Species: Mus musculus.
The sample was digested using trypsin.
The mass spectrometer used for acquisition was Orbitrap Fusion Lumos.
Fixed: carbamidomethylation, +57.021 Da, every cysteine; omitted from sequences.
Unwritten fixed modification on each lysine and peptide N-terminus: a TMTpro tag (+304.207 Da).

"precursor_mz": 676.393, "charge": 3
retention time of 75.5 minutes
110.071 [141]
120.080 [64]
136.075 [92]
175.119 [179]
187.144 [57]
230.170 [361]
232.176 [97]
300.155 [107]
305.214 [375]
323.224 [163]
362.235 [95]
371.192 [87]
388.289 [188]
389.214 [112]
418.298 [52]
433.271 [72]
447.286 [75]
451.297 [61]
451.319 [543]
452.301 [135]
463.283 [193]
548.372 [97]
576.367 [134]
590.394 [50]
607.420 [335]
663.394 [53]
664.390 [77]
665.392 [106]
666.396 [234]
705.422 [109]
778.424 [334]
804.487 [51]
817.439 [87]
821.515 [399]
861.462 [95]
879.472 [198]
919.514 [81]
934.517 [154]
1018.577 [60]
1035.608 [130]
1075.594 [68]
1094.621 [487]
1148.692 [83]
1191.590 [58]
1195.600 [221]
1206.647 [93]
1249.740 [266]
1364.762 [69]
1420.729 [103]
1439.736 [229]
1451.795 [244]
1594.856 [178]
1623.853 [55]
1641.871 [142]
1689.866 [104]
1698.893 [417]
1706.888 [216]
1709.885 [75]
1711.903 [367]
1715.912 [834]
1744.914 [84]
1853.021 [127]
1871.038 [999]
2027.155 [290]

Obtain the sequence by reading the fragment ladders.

The precursor ion at m/z 676.393 carries charge 3+, so its neutral mass is 2026.157 Da.

y series, read from the C-terminus, beginning at water plus a proton (19.018):
y1 451.319: +432.301 = K(+304.21)
y2 607.420: +156.101 = R
y4 821.515: +214.095 = tentatively D + V, order unknown
y6 1035.608: +214.093 = tentatively D + V, order unknown
y7 1148.692: +113.084 = L/I
y8 1249.740: +101.048 = T
y9 1364.762: +115.022 = D
y10 1451.795: +87.033 = S
From: last y ion; to: whole peptide (MH+); difference: 575.37 = residues left unassigned

Here is the b series, read from the N-terminus and starting from a proton (1.007):
b1 362.235: +361.228 = G with the terminal +304.21
b2 463.283: +101.048 = T
b3 576.367: +113.084 = L/I
b4 663.394: +87.027 = S
b5 778.424: +115.030 = D
b6 879.472: +101.048 = T
b(n) 1206.647: +327.175 = residues left unassigned

Partial sequence: GTLSDTL[214.093][214.095]RK. L stands for leucine or isoleucine, which have the same mass.

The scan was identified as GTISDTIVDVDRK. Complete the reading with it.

VD accounts for the 214.093 gap (calc. 214.095).
VD accounts for the 214.095 gap (calc. 214.095).
The peptide's calculated mass is 2026.156 Da.

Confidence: near certain, 99%
Matched peaks:
y1	451.319
y4	821.515
cleaved tag	305.214
y2	607.420
b5	778.424
precursor	2027.155
y8	1249.740
y10	1451.795
b6	879.472
b2	463.283
b3	576.367
y6	1035.608
y3-17	705.422
a3	548.372
b6-18	861.462
b1	362.235
b9	1206.647
y7	1148.692
y5-17	919.514
y9	1364.762
y6-17	1018.577
b4	663.394
y4-17	804.487
y2-17	590.394